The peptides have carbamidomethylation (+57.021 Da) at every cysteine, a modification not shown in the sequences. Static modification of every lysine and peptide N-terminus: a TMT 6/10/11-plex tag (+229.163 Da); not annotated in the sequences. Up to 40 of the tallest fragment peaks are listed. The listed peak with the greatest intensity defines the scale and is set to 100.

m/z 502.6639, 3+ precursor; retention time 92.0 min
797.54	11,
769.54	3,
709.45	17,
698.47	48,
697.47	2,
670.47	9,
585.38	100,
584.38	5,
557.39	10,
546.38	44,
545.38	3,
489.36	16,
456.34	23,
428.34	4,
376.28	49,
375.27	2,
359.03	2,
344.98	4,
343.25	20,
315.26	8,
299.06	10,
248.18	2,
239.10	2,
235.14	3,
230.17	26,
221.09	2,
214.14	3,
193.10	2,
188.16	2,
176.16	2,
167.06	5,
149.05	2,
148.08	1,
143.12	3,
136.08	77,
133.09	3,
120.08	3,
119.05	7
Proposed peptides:
1. LLELVYGIK: 0.99
Formula: C67[13C]8H126N12[15N]2O17
Calculated mass: 1504.9634 Da
Precursor mass error: +4.3 ppm
Backbone bonds with an ion: 8 of 8
Precursor neutral mass: 1504.970 Da
Order not fixed by the main ion series: none
Fragment matches:
797.54	11 = b5,
769.54	3 = a5,
709.45	17 = y4,
698.47	48 = b4,
697.47	2 = unassigned,
670.47	9 = a4,
585.38	100 = b3,
584.38	5 = unassigned,
557.39	10 = a3,
546.38	44 = y3,
545.38	3 = unassigned,
489.36	16 = y2,
456.34	23 = b2,
428.34	4 = a2,
376.28	49 = y1,
375.27	2 = unassigned,
359.03	2 = unassigned,
344.98	4 = unassigned,
343.25	20 = b1,
315.26	8 = a1,
299.06	10 = unassigned,
248.18	2 = unassigned,
239.10	2 = unassigned,
235.14	3 = unassigned,
230.17	26 = whole tag,
221.09	2 = internal-YG,
214.14	3 = unassigned,
193.10	2 = internal-YG-CO,
188.16	2 = unassigned,
176.16	2 = unassigned,
167.06	5 = unassigned,
149.05	2 = unassigned,
148.08	1 = unassigned,
143.12	3 = unassigned,
136.08	77 = Y immonium,
133.09	3 = unassigned,
120.08	3 = unassigned,
119.05	7 = unassigned

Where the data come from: Species of origin: Mus musculus. Conditions of this sample: material: skeletal muscle. Enzyme: trypsin. Mass spectrometer: Q Exactive HF.